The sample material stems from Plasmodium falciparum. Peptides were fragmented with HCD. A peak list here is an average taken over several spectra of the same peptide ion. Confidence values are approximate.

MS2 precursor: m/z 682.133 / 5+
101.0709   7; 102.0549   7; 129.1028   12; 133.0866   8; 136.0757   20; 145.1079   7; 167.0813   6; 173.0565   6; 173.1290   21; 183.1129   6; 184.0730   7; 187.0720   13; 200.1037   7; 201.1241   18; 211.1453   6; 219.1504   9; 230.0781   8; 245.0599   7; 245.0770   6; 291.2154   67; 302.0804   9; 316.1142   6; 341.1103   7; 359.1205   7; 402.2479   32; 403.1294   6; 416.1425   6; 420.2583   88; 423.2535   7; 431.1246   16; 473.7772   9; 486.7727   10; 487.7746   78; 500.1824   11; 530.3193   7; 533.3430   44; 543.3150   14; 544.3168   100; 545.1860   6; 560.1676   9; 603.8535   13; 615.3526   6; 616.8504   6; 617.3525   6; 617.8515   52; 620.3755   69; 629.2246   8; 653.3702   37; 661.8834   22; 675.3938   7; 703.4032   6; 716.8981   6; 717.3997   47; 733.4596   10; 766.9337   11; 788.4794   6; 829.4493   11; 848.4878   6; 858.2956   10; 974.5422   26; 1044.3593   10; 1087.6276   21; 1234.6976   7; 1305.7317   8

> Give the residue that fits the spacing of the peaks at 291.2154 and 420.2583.
A difference of 129.0429 is observed; it matches glutamate (E), residue mass 129.0426.

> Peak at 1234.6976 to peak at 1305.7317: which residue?
Observed difference: 71.0341. Matching residue: alanine (A). Residue mass: 71.0371.

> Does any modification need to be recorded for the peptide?
Yes. Modification list: an iTRAQ 4-plex tag on the N-terminus, an iTRAQ 4-plex tag on K1, phosphorylation on S13, oxidation on M14 and an iTRAQ 4-plex tag on K27.

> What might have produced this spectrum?
1) (itraq4)-K(itraq4)EELGELFAQVPS(ph)M(ox)GEEGGDADLSIEK(itraq4) (99%)

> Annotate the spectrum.
immonium Q (101.0709); immonium E (102.0549); whole tag (145.1079); int GD (173.0565); int LS-CO (173.1290); int LS-H2O (183.1129); int GE (187.0720); int AQ (200.1037); int LS (201.1241); int GGD (230.0781); y1 (291.2154); int GEE (316.1142); int EGGD (359.1205); y2-H2O (402.2479); y2 (420.2583); b5++ (423.2535); b6++ (487.7746); y3 (533.3430); b7++ (544.3168); b8++ (617.8515); y4 (620.3755); b9++ (653.3702); b3 (675.3938); b10++ (717.3997); y5 (733.4596); b11++ (766.9337); b4 (788.4794); y6 (848.4878); b6 (974.5422); b7 (1087.6276); b8 (1234.6976); b9 (1305.7317)

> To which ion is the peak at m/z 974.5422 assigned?
m/z 974.5422 corresponds to b6, i.e. the first 6 residues (KEELGE), charge 1+.

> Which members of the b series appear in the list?
b3, b4, b5, b6, b7, b8, b9, b10 and b11.